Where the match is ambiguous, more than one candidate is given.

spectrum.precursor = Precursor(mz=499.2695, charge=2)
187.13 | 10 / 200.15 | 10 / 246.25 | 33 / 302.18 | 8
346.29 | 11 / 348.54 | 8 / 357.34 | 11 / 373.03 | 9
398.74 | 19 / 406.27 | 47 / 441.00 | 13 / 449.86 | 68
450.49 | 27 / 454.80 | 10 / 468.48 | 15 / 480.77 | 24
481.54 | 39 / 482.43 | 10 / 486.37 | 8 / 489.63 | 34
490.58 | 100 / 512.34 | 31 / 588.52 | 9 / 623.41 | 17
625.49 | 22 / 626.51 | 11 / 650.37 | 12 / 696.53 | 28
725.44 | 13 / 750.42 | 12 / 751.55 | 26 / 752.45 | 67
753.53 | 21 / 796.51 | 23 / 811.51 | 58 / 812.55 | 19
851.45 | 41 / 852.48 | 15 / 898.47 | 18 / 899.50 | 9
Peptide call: VSDALHEVK
Chance of being right: 99%
Other candidates: nothing close
Mods: none; Intensity explained: 67%; Cleavages seen: 8 of 8; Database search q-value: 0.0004; Neutral mass: 996.524 Da; Order not fixed by the main ion series: none
Peak labels:
187.13 | 10 [b(2)] / 200.15 | 10 [none] / 246.25 | 33 [y(2)] / 302.18 | 8 [b(3)]
346.29 | 11 [none] / 348.54 | 8 [none] / 357.34 | 11 [y(3)-H2O] / 373.03 | 9 [none]
398.74 | 19 [none] / 406.27 | 47 [y(7)²⁺] / 441.00 | 13 [none] / 449.86 | 68 [y(8)²⁺]
450.49 | 27 [none] / 454.80 | 10 [none] / 468.48 | 15 [none] / 480.77 | 24 [none]
481.54 | 39 [none] / 482.43 | 10 [none] / 486.37 | 8 [b(5)] / 489.63 | 34 [none]
490.58 | 100 [p-H2O²⁺] / 512.34 | 31 [y(4)] / 588.52 | 9 [none] / 623.41 | 17 [b(6)]
625.49 | 22 [y(5)] / 626.51 | 11 [y(5) 13C] / 650.37 | 12 [none] / 696.53 | 28 [y(6)]
725.44 | 13 [none] / 750.42 | 12 [none] / 751.55 | 26 [none] / 752.45 | 67 [b(7)]
753.53 | 21 [b(7) 13C] / 796.51 | 23 [none] / 811.51 | 58 [y(7)] / 812.55 | 19 [y(7) 13C]
851.45 | 41 [b(8)] / 852.48 | 15 [b(8) 13C] / 898.47 | 18 [y(8)] / 899.50 | 9 [y(8) 13C]

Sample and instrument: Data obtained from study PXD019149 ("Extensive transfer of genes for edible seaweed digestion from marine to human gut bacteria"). The sample originates from Bacteroides thetaiotaomicron. Sample conditions: strain: 3731. The protease here was trypsin. MS2 spectra: CID, acquired on LTQ Orbitrap Classic. Fragment tolerance: 0.5 m/z.